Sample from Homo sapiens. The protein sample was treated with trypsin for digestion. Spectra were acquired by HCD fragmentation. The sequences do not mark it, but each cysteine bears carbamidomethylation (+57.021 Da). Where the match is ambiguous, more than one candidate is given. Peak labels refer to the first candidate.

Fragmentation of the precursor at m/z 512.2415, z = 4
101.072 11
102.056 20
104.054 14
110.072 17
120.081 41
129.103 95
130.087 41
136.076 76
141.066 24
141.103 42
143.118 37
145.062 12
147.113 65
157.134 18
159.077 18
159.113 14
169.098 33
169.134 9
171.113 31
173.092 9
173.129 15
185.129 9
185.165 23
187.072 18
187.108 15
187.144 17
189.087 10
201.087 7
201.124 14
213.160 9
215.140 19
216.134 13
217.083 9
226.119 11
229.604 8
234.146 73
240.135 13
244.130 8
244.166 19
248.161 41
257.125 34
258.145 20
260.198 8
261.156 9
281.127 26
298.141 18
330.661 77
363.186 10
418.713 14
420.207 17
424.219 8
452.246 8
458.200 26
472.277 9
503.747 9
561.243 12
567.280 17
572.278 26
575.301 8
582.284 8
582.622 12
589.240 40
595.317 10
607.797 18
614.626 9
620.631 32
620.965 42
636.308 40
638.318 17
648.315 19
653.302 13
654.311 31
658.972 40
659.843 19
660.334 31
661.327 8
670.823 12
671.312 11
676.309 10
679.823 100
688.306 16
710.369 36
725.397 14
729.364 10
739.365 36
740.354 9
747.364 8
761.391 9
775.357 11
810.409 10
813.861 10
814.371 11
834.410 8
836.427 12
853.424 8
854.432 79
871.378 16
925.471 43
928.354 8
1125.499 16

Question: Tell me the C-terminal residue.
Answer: K, lysine.

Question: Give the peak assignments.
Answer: [(101.07, "Imm-Q"), (102.06, "Imm-E"), (104.05, "Imm-M"), (120.08, "Imm-F"), (129.10, "y1-H2O"), (130.09, "y1-NH3"), (136.08, "Imm-Y"), (147.11, "y1"), (159.08, "a2"), (173.09, "y3-H2O++"), (187.07, "b2"), (216.13, "y2-H2O"), (226.12, "internal VSG-H2O"), (229.60, "b4++"), (234.15, "y2"), (244.13, "internal VSG"), (363.19, "y3"), (420.21, "y4"), (458.20, "b4"), (561.24, "a5"), (567.28, "y5"), (572.28, "y9++"), (582.28, "y15+++"), (582.62, "y15+++ 13C"), (589.24, "b5"), (607.80, "y10++"), (620.63, "y16+++"), (620.97, "y16+++ 13C"), (636.31, "y11++"), (658.97, "y17+++"), (670.82, "y12-H2O++"), (671.31, "y12-NH3++"), (679.82, "y12++"), (688.31, "b6"), (729.36, "y13++"), (813.86, "b14++"), (814.37, "b14++ 13C")]

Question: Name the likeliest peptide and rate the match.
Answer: AN[+0.9840]DRMVSGAYRQEFGESK
Match confidence: near certain, 99%

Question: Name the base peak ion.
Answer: Peak at m/z 679.823, assigned y12++: the last 12 residues (SGAYRQEFGESK), charge 2+.